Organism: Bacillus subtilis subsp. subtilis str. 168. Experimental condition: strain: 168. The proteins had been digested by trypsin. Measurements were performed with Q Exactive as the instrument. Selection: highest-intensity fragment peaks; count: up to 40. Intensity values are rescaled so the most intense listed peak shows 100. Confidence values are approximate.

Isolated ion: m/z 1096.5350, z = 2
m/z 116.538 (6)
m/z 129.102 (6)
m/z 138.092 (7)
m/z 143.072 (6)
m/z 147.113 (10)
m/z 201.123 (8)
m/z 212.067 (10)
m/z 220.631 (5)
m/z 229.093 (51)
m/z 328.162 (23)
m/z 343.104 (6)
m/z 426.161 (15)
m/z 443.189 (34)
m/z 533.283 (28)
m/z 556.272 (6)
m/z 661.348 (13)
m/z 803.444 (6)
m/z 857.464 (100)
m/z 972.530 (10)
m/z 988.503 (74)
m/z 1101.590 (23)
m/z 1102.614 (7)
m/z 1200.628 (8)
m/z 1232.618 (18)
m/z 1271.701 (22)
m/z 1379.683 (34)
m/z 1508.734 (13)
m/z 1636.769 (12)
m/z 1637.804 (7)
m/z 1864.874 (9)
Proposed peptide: NNVDIQEFMIMPVGAPNFR
Probability: 99%
PTMs: none
Molecular formula: C97H150N26O28S2
Calculated monoisotopic mass: 2191.0554 Da
Error: +0.0 ppm
Share of listed intensity explained: 77%
Protein's organism: Bacillus subtilis
Observed mass: 2191.055 Da
Specificity: one end was not made by the enzyme
Residues whose order the peaks leave open: P12-V13, G14-A15, P16-R19
Annotated peaks: 857.464 = y8, 988.503 = y9, 229.093 = b2, 1379.683 = y12, 443.189 = b4, 533.283 = y4, 328.162 = b3, 1101.590 = y10, 1232.618 = y11, 426.161 = b4-NH3, 1508.734 = y13, 661.348 = y6, 212.067 = b2-NH3, 556.272 = b5